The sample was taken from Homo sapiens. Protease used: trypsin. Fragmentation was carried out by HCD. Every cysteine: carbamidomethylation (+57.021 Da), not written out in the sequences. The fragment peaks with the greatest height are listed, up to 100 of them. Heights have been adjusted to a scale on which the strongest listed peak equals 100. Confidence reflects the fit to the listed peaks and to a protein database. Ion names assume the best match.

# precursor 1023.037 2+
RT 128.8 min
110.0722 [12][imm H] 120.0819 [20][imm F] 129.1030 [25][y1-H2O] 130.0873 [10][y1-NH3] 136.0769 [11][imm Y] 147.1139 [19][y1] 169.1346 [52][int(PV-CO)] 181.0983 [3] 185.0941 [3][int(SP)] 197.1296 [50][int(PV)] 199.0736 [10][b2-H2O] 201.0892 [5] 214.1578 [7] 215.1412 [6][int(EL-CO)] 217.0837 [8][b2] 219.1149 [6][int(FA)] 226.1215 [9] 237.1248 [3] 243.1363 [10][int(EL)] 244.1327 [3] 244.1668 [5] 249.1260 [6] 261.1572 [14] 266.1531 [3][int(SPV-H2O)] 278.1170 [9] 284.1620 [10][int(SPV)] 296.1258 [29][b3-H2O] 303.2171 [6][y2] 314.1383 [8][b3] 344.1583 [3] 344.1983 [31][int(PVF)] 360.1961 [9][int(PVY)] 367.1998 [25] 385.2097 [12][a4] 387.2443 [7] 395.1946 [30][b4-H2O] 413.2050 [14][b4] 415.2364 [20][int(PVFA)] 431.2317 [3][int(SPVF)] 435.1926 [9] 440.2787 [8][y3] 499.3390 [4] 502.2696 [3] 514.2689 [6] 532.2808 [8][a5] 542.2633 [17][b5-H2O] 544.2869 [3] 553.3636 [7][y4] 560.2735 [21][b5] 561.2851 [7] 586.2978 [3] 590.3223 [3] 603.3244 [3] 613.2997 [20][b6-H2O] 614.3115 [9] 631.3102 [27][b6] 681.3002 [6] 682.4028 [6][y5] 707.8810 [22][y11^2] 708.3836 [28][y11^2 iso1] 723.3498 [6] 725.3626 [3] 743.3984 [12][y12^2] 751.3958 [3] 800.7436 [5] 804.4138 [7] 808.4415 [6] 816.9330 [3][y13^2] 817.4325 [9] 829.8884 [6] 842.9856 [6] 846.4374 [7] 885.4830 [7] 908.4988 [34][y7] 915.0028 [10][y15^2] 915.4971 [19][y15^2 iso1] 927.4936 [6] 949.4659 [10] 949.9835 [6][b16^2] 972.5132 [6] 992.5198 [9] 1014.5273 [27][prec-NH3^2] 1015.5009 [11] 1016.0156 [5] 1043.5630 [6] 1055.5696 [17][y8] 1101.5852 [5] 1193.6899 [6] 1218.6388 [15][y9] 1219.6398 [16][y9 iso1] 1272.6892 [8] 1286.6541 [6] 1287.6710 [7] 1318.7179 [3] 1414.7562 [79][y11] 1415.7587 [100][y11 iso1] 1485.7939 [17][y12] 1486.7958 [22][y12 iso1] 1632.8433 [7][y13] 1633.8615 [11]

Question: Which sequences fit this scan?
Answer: ESPVFAPVYFPEELHRK 99%